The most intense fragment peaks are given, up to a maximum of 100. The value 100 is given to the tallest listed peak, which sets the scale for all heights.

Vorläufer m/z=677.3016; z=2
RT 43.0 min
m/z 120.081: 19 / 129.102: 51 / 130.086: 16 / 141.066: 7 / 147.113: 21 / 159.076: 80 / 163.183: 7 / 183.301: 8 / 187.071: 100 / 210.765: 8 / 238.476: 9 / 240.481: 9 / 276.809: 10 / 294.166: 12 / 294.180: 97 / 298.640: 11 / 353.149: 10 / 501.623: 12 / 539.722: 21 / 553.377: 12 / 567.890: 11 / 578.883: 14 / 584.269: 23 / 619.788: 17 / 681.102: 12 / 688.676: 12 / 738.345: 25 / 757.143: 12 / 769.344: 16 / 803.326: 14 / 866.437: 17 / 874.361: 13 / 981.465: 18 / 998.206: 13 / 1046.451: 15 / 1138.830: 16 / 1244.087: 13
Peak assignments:
- b2, 187.071
- y2, 294.180
- a2, 159.076
- y1-H2O, 129.102
- y5, 738.345
- y9++, 584.269
- y1, 147.113
- Imm-F, 120.081
- y7, 981.465
- y6, 866.437
- y10++, 619.788
- y1-NH3, 130.086
Proposed peptide: DAADDKWEEFK
ID confidence: 0.99
Precursor error: +0.1 ppm
Bonds covered: 7 of 10
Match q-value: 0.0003
Protein: Coiled coil domain-containing protein (THSYN_13615, A0A2K8U8H0)
Residues: 63-73

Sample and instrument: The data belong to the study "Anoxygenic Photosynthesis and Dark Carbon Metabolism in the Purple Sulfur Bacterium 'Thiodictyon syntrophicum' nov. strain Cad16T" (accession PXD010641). The sample under study is from Candidatus Thiodictyon syntrophicum str. Cad16. Sample conditions: strain: Cad16T; genome: GCA_002813775.1; material: cells from in situ dialysis bag culture; medium: autotrophic Pfennig's medium II; setting: Lake Cadagno chemocline, in situ. Enzymatic digestion was performed using trypsin. Peptides were fragmented with HCD and the spectra were recorded on Q Exactive.